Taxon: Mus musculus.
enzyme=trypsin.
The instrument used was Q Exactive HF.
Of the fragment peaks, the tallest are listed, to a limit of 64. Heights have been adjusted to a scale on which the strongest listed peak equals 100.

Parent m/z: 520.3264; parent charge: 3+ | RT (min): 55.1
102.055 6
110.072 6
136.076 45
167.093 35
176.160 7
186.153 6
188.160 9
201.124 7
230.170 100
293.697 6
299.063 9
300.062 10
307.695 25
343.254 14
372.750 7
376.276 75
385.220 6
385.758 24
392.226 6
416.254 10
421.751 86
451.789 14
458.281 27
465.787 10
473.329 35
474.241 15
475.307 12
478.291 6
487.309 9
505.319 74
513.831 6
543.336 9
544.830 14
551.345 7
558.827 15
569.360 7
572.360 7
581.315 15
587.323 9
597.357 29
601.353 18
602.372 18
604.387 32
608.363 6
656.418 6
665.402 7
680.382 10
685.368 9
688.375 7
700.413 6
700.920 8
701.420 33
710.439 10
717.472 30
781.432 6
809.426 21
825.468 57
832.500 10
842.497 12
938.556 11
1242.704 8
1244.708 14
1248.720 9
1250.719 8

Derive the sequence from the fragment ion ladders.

From precursor m/z 520.3264 and charge 3+, the neutral mass comes to 1557.957 Da.

y series (read from the C-terminus; start 19.018, water plus a proton):
y1 376.276: +357.258 = K(+229.16)
y2 505.319: +129.043 = E
y3 604.387: +99.068 = V
y4 717.472: +113.085 = L/I
y5 832.500: +115.028 = D
MH+ - last y ion: 726.46 = unidentified residues

b ions: N-terminus first, starting mass one proton (1.007):
b1 343.254: +342.247 = L/I with the terminal +229.16
b2 458.281: +115.027 = D
b? 842.497: +384.216 = unidentified residues

Given the precursor mass, the b ion at 458.281 and the y ion at 832.500 break bonds that are 269.19 apart: a gap that may be L/I + R (this step gives no order)

Result: (tmt)-LD<269.19>DLVEK(tmt), incomplete where a mass is shown. Mass does not tell L from I, so L stands for either.

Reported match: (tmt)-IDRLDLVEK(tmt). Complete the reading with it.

Gap 269.19 -> RL (269.185)
Whole peptide: calculated 1557.950 Da, measured 1557.957.

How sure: almost certain, 99%
Peak identities: {"E immonium": 102.055, "tag ion": 230.170, "b3++": 307.695, "b1": 343.254, "y1": 376.276, "int. DRL": 385.220, "b5++": 421.751, "b2": 458.281, "b6++": 478.291, "y2-H2O": 487.309, "y2": 505.319, "y7++": 551.345, "b3-NH3": 597.357, "y3": 604.387, "b4-NH3": 710.439, "y4": 717.472, "b5-NH3": 825.468, "y5": 832.500, "b5": 842.497, "b6-NH3": 938.556}